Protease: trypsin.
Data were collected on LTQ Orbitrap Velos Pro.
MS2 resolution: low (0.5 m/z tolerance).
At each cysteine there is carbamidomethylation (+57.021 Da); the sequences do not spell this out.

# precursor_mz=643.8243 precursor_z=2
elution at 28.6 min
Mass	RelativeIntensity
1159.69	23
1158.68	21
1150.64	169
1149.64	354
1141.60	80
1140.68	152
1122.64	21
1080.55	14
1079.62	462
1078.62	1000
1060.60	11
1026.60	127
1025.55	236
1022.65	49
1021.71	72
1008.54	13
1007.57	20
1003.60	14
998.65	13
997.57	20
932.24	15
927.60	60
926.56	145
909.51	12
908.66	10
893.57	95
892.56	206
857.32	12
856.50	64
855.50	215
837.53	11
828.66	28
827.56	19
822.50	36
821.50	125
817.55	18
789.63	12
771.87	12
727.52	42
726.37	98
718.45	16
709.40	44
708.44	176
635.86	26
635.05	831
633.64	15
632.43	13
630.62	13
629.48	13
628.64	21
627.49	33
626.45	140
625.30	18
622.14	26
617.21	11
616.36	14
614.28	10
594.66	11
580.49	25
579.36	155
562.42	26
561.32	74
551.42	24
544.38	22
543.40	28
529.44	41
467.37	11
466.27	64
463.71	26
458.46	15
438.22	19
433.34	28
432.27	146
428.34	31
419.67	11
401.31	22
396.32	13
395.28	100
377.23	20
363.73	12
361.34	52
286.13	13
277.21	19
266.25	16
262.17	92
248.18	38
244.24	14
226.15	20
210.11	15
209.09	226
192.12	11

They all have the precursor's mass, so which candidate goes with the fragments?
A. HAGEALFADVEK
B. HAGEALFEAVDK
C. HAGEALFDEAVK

B, which is HAGEALFEAVDK.

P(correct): 0.99
Peak identities: 209.09 [b2], 248.18 [b3-18], 262.17 [y2], 361.34 [y3], 377.23 [b4-18], 395.28 [b4], 396.32 [b4 M+1], 432.27 [y4], 433.34 [y4 M+1], 466.27 [b5], 467.37 [b5 M+1], 543.40 [y5-18], 551.42 [a6], 579.36 [b6], 580.49 [b6 M+1], 635.05 [p-18^2+], 708.44 [y6], 726.37 [b7], 727.52 [b7 M+1], 821.50 [y7], 822.50 [y7 M+1], 855.50 [b8], 856.50 [b8 M+1], 892.56 [y8], 893.57 [y8 M+1], 926.56 [b9], 927.60 [b9 M+1], 997.57 [a10], 1007.57 [b10-18], 1008.54 [b10-18 M+1], 1021.71 [y9], 1022.65 [y9 M+1], 1025.55 [b10], 1026.60 [b10 M+1], 1078.62 [y10], 1079.62 [y10 M+1], 1122.64 [b11-18], 1140.68 [b11], 1141.60 [b11 M+1], 1149.64 [y11], 1150.64 [y11 M+1]